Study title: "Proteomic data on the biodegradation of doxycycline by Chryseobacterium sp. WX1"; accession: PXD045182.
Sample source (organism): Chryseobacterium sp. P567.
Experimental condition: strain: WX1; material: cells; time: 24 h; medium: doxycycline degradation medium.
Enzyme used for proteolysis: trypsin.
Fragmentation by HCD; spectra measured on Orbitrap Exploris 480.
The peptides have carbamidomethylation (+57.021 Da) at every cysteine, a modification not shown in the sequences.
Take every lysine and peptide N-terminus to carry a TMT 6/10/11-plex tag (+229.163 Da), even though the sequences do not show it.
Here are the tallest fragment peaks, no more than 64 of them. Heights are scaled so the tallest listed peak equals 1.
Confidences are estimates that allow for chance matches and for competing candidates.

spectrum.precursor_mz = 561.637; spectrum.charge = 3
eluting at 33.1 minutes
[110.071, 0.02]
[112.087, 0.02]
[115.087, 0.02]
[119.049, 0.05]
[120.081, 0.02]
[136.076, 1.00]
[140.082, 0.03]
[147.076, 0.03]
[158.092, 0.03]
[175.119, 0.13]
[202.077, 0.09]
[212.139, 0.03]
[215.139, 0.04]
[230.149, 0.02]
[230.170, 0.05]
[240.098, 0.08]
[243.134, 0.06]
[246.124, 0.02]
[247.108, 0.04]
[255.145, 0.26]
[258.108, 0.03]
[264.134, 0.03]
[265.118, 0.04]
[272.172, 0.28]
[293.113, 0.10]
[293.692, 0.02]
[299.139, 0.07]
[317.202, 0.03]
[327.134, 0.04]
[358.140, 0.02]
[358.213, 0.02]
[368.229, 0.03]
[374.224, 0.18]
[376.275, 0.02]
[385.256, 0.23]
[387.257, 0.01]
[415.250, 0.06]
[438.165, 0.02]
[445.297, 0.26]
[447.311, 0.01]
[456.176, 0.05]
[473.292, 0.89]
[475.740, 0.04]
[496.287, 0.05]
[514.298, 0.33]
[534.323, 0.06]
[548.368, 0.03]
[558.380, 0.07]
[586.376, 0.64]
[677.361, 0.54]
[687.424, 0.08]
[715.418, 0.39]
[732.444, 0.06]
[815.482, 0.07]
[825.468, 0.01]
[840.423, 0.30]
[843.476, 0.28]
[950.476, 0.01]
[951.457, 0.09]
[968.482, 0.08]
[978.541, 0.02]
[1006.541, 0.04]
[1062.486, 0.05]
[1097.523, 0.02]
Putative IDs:
- SGVLEQYYEIPR (prob. 99%)
Molecular formula: C74[13C]4H120N17[15N]O23 | Monoisotopic mass: 1681.8878 Da | Bonds covered: 11 of 11 | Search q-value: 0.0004 | Observed mass: 1681.889 Da
What each peak is: 175.119 (y1), 272.172 (y2), 385.256 (y3), 514.298 (y4), 677.361 (y5), 840.423 (y6), 968.482 (y7), 1097.523 (y8), 317.202 (b1), 374.224 (b2), 473.292 (b3), 586.376 (b4), 715.418 (b5), 843.476 (b6), 1006.541 (b7), 158.092 (y1-NH3), 255.145 (y2-NH3), 368.229 (y3-NH3), 496.287 (y4-H2O), 950.476 (y7-H2O), 951.457 (y7-NH3), 475.740 (y7-H2O(2+)), 825.468 (b6-H2O), 445.297 (a3), 558.380 (a4), 687.424 (a5), 815.482 (a6), 978.541 (a7), 215.139 (int(LE-CO)), 240.098 (int(EQ-H2O)), 243.134 (int(LE)), 258.108 (int(EQ)), 265.118 (int(YE-CO)), 293.113 (int(YE)), 299.139 (int(YY-CO)), 327.134 (int(YY)), 438.165 (int(YYE-H2O)), 456.176 (int(YYE)), 112.087 (imm(R-NH3)), 136.076 (imm(Y)), 230.170 (whole tag)